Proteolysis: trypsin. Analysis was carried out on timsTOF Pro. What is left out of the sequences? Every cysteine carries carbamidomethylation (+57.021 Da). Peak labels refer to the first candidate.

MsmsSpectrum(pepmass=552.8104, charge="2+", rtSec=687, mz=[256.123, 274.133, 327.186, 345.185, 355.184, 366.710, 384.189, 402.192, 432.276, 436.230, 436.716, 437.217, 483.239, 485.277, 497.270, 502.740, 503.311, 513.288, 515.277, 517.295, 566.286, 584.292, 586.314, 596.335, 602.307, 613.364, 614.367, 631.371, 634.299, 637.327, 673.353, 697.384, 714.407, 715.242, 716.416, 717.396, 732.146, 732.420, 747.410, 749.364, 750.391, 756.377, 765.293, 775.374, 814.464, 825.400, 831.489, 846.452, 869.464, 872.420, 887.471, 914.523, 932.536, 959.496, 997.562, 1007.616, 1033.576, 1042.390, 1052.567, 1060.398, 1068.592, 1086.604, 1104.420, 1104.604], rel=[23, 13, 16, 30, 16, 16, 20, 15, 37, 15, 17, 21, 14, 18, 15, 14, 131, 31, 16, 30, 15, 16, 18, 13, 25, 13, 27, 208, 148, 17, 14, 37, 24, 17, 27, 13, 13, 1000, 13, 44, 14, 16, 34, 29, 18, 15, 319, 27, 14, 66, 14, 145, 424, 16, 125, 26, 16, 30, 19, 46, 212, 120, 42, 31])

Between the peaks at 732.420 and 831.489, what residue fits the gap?
The difference is 99.069, which corresponds to valine (V), residue mass 99.068.

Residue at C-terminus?
That is lysine (K).

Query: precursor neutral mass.
1103.606 Da [(m/z − 1.00728) × 2].

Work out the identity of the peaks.
* 432.28 = y4
* 503.31 = y5 +A
* 631.37 = y6 +Q
* 732.42 = y7 +T
* 366.71 = y7++
* 831.49 = y8 +V
* 932.54 = y9 +T
* 1033.58 = y10 +T
* 517.30 = y10++
* 274.13 = b3 +ATT
* 602.31 = b6 +VTQ
* 673.35 = b7 +A
* 887.47 = b9 +TI
* 613.36 = y6-H2O
* 714.41 = y7-H2O
* 814.46 = y8-NH3
* 914.52 = y9-H2O
* 256.12 = b3-H2O
* 584.29 = b6-H2O
* 756.38 = b8-H2O
* 869.46 = b9-H2O
* 402.19 = internal TQAT

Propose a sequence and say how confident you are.
ATTVTQATIAK
Estimated probability: 0.99
Runners-up: none

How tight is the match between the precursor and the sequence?
The m/z should be 552.8166 in theory, so the error is -11.2 ppm.